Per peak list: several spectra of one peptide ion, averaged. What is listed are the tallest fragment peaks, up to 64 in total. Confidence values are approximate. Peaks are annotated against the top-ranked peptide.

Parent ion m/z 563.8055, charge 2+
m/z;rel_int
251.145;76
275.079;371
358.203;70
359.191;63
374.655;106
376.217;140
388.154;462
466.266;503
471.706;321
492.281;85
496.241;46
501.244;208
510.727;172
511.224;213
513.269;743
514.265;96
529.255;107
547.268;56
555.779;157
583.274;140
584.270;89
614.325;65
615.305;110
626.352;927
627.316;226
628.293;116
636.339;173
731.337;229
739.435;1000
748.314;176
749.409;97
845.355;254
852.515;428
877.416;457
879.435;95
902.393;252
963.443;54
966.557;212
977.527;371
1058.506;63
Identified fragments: IH internal = 251.145, b(2) = 275.079, y(3)-18 = 358.203, y(3)-17 = 359.191, y(3) = 376.217, b(3) = 388.154, LIHQ internal = 492.281, y(4)-17 = 496.241, b(4) = 501.244, y(4) = 513.269, y(4) M+1 = 514.265, b(5) = 614.325, y(5) = 626.352, y(6) = 739.435, y(7) = 852.515, b(7) = 879.435, b(8)-17 = 963.443, y(8) = 966.557
Top hit: C[Carbamidomethyl]NLLIHQTK (99%)
Monoisotopic mass: 1125.5965 Da
Intensity explained: 54%
Bond coverage: 7 of 8
Stretches of unproven order: T8-K9

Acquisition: Material from Zea mays was analysed. For these spectra the fragmentation method was CID.